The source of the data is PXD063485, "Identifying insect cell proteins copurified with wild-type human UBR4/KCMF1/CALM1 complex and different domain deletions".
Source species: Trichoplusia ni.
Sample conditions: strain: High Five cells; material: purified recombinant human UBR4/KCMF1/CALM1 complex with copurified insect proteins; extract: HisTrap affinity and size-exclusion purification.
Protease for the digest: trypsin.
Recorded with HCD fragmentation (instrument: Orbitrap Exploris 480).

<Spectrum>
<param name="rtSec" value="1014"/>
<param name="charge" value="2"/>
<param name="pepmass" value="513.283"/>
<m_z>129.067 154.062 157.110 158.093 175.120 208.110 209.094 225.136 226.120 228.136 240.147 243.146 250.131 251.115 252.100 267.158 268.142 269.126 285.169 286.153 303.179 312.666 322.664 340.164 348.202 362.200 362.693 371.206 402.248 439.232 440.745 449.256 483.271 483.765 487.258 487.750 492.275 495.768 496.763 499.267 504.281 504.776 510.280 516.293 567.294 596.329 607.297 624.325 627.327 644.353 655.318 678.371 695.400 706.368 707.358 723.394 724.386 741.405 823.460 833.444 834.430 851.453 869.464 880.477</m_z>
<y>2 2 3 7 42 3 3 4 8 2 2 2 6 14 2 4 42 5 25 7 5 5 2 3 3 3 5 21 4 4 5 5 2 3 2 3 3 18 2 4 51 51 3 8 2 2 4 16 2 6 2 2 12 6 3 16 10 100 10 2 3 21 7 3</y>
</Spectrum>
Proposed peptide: QRPQNVQR
Reliability: 0.99
Modifications: none; Explained intensity: 84%; Bond coverage: 7 of 7; Taxon: Trichoplusia ni; Observed mass: 1024.551 Da; Cleavage: one end was not made by the enzyme; Residues whose order the peaks leave open: none
Interpreted peaks:
175.120  y1
303.179  y2
402.248  y3
516.293  y4
644.353  y5
741.405  y6
371.206  y6++
449.256  y7++
285.169  b2
510.280  b4
624.325  b5
312.666  b5++
723.394  b6
362.200  b6++
851.453  b7
157.110  y1-H2O
158.093  y1-NH3
286.153  y2-NH3
499.267  y4-NH3
627.327  y5-NH3
362.693  y6-NH3++
880.477  y7-NH3
440.745  y7-NH3++
267.158  b2-H2O
268.142  b2-NH3
492.275  b4-H2O
607.297  b5-NH3
706.368  b6-NH3
833.444  b7-H2O
834.430  b7-NH3
596.329  a5
695.400  a6
823.460  a7
504.281  precursor-H2O++
504.776  precursor-NH3++
226.120  internal PQ
228.136  internal VQ
340.164  internal PQN
439.232  internal PQNV
567.294  internal PQNVQ